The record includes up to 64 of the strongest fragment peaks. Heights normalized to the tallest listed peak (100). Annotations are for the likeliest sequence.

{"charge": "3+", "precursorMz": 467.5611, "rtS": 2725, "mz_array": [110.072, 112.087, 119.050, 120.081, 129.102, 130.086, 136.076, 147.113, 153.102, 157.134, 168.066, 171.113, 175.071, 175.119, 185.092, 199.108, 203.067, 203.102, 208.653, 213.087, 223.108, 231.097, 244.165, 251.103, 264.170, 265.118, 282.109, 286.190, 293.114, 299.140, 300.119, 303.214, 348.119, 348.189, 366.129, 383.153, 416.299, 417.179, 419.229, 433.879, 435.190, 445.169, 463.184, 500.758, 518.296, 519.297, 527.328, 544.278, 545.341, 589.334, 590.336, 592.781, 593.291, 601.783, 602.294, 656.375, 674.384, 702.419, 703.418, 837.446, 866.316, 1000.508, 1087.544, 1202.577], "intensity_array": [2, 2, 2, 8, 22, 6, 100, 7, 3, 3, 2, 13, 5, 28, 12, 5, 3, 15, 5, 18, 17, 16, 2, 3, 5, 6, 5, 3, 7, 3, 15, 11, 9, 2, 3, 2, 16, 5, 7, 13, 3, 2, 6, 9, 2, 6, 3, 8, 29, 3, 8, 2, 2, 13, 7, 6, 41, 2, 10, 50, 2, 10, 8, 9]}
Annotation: 136.076: imm. Y; 837.446: y6; 674.384: y5; 545.341: y4; 175.119: y1; 213.087: internal PD; 223.108: internal SY-CO; 416.299: y3; 300.119: internal PDS; 433.879: y10+++; 171.113: a2; 601.783: y9++; 185.092: internal PD-CO; 303.214: y2; 1000.508: y7; 500.758: y7++; 1202.577: y9; 348.119: internal DSY-H2O; 1087.544: y8; 544.278: y8++; 419.229: y6++; 293.114: internal YE; 656.375: y5-H2O; 265.118: internal YE-CO; 463.184: internal PDSY; 282.109: internal PDS-H2O; 199.108: b2; 264.170: y4-H2O++; 208.653: y3++; 175.071: internal DS-CO; 251.103: internal SY; 527.328: y4-H2O; 366.129: internal DSY; 203.067: internal DS; 286.190: y2-NH3; 592.781: y9-H2O++; 112.087: imm. R-NH3; 383.153: b4-H2O
Sequence: TPDSYYEELKR
Confidence: 99%
Other candidates: none
Mods: none
Error: -0.3 ppm
Bonds covered: 10 of 10
Organism: Solanum lycopersicum
Precursor neutral mass: 1399.661 Da

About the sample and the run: This sample is of Solanum lycopersicum origin. The peptides come from proteins digested with trypsin. Measurements were performed with Q Exactive as the instrument.